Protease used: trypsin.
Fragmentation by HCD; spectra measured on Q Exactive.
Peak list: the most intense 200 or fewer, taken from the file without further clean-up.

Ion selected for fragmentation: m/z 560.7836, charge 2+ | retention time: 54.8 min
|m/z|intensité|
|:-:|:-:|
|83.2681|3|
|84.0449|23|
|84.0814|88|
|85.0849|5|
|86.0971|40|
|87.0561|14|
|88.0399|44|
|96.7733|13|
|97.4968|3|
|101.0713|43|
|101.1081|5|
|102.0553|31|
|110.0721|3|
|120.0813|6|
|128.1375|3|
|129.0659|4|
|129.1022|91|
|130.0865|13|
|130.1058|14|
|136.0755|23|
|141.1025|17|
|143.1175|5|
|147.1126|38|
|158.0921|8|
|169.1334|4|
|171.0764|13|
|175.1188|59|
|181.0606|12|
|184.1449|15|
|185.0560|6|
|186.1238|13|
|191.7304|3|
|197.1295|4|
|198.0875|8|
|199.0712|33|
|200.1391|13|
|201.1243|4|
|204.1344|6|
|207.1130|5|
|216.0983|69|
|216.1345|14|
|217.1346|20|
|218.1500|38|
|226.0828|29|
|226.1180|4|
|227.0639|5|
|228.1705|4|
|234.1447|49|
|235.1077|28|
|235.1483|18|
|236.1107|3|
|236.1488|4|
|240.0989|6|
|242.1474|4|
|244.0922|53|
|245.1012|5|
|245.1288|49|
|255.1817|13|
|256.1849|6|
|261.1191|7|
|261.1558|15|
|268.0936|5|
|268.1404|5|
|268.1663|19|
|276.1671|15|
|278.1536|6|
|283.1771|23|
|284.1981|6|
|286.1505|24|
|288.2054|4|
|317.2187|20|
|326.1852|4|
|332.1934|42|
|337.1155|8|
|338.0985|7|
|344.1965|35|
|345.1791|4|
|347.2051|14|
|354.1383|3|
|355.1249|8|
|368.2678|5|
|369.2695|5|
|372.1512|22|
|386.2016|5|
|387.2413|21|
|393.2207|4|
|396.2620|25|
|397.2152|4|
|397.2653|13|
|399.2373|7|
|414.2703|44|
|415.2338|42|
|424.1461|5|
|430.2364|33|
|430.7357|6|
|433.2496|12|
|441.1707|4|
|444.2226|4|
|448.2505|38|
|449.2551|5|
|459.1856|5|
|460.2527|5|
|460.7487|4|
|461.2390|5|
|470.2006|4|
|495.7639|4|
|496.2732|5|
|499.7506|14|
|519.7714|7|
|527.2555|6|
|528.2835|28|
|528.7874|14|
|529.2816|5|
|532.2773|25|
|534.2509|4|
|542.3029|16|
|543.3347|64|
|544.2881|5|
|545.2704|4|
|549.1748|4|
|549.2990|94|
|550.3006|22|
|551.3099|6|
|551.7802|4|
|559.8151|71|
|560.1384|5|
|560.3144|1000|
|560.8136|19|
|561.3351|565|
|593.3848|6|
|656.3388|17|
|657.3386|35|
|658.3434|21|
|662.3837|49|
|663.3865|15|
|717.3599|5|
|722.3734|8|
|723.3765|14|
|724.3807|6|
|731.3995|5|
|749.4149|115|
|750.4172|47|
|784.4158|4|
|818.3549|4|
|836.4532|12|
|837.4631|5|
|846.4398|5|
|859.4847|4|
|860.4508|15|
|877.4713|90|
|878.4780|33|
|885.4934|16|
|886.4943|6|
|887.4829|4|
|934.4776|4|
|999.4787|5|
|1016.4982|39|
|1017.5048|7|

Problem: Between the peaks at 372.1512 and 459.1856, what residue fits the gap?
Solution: A residue mass of 87.0320, that of serine (S), matches the observed gap of 87.0344.

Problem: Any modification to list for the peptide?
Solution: Nope.

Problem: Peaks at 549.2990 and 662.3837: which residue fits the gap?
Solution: Gap of 113.0847 observed, consistent with residue mass 113.0841 for leucine or isoleucine (L/I).

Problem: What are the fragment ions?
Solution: y1 +R at 175.12 | y2 +T at 276.17 | y3 +A at 347.21 | y4 +T at 448.25 | y5 +T at 549.30 | y6 +L at 662.38 | y7 +S at 749.41 | y8 +Q at 877.47 | b2 +NE at 244.09 | b3 +Q at 372.15 | b4 +S at 459.19 | y1-NH3 at 158.09 | y4-H2O at 430.24 | y5-NH3 at 532.28 | y7-H2O at 731.40 | y8-NH3 at 860.45 | b2-H2O at 226.08 | b2-NH3 at 227.06 | b3-H2O at 354.14 | b3-NH3 at 355.12 | b4-H2O at 441.17 | a1 at 87.06 | a2 at 216.10 | parent-H2O^2 at 551.78 | immonium E-H2O at 84.04 | immonium L/I at 86.10 | immonium Q at 101.07 | immonium E at 102.06 | y4 13C at 449.26 | y5 13C at 550.30 | y6 13C at 663.39 | y7 13C at 750.42 | y8 13C at 878.48

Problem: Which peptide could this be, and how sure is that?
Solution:
#1 NEQSLTTATR - very high

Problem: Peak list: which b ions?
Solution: b2, b3 and b4.